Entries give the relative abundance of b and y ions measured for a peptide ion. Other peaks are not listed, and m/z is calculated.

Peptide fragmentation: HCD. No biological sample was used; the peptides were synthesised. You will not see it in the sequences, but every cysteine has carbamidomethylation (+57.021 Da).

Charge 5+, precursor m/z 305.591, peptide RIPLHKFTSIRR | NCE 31
175.119,0.56 y1;
222.656,0.02 y3(2+);
270.192,1.00 b2;
298.189,0.01 b7(3+);
316.696,0.19 y5(2+);
331.220,0.02 y2;
348.874,0.66 y8(3+);
373.245,0.02 b6(2+);
386.568,0.06 y9(3+);
390.230,0.55 y6(2+);
418.919,0.03 y10(3+);
444.304,0.02 y3;
446.779,0.02 b7(2+);
454.277,0.82 y7(2+);
480.329,0.04 b4;
522.807,0.28 y8(2+);
531.336,0.06 y4;
579.349,0.09 y9(2+);
617.388,0.02 b5;
632.384,0.08 y5;
779.452,0.07 y6;
907.547,0.01 y7

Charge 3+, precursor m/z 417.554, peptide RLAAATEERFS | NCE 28
106.050,0.28 y1;
253.118,0.04 y2;
270.192,0.03 b2;
341.230,0.27 b3;
384.680,0.07 y6(2+);
409.219,0.18 y3;
412.267,0.91 b4;
483.304,1.00 b5;
499.773,0.10 b9(2+);
538.262,0.91 y4;
584.352,0.16 b6;
667.305,0.71 y5;
713.394,0.04 b7;
768.352,0.29 y6

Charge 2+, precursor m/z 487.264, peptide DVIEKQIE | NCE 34
148.060,1.00 y1;
215.103,0.06 b2;
261.145,0.23 y2;
389.203,0.09 y3;
457.229,0.13 b4;
517.298,0.36 y4;
585.324,0.05 b5;
713.383,0.27 b6;
826.467,0.09 b7

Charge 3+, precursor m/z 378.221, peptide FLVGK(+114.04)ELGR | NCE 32
175.119,0.13 y1;
232.140,0.48 y2;
261.160,0.37 b2;
330.197,0.43 b5(2+);
345.224,0.62 y3;
358.706,0.38 y5(2+);
360.228,0.02 b3;
387.217,0.13 y6(2+);
436.751,0.08 y7(2+);
474.267,1.00 y4;
659.388,0.25 b5;
716.405,0.41 y5;
773.426,0.60 y6;
872.495,0.03 y7

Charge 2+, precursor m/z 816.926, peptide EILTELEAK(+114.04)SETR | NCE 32
175.119,0.17 y1;
243.134,0.63 b2;
356.218,0.13 b3;
405.209,0.30 y3;
457.266,0.10 b4;
492.241,0.27 y4;
524.275,0.06 y8(2+);
586.308,0.09 b5;
734.379,0.30 y5;
805.416,1.00 y6;
934.459,0.96 y7;
1047.543,0.77 y8;
1176.585,0.48 y9;
1277.633,0.58 y10;
1390.717,0.35 y11

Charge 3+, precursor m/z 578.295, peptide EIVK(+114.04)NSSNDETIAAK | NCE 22
147.113,0.11 y1;
218.150,0.13 y2;
243.134,0.14 b2;
289.187,0.18 y3;
402.271,0.12 y4;
431.219,0.14 y8(2+);
474.735,0.07 y9(2+);
503.319,0.26 y5;
518.251,0.08 y10(2+);
575.273,0.30 y11(2+);
632.361,0.26 y6;
696.342,0.72 y12(2+);
745.876,1.00 y13(2+);
747.388,0.33 y7;
861.431,0.43 y8;
948.463,0.12 y9;
1035.495,0.05 y10

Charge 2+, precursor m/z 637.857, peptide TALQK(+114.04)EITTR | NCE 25
173.092,0.20 b2;
175.119,0.06 y1;
276.167,0.08 y2;
286.176,0.11 b3;
377.214,0.25 y3;
414.235,0.06 b4;
490.298,0.12 y4;
495.272,0.21 y7(2+);
551.814,1.00 y8(2+);
587.333,0.13 y9(2+);
619.341,0.29 y5;
656.373,0.11 b5;
785.415,0.08 b6;
861.479,0.48 y6;
898.499,0.14 b7;
989.537,0.30 y7;
999.547,0.05 b8;
1102.621,0.15 y8

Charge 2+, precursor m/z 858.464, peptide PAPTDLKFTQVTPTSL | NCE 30
132.102,0.03 y1;
169.097,0.20 b2;
219.134,0.14 y2;
320.182,0.09 y3;
367.198,0.02 b4;
417.234,1.00 y4;
482.225,0.08 b5;
518.282,0.28 y5;
595.309,0.12 b6;
650.351,0.03 b12(2+);
698.877,0.03 b13(2+);
723.404,0.10 b7;
749.401,0.03 b14(2+);
774.419,0.07 y14(2+);
870.472,0.06 b8;
971.520,0.07 b9;
1099.578,0.08 b10;
1121.620,0.03 y10;
1198.647,0.12 b11;
1234.704,0.03 y11;
1299.694,0.30 b12;
1547.832,0.08 y14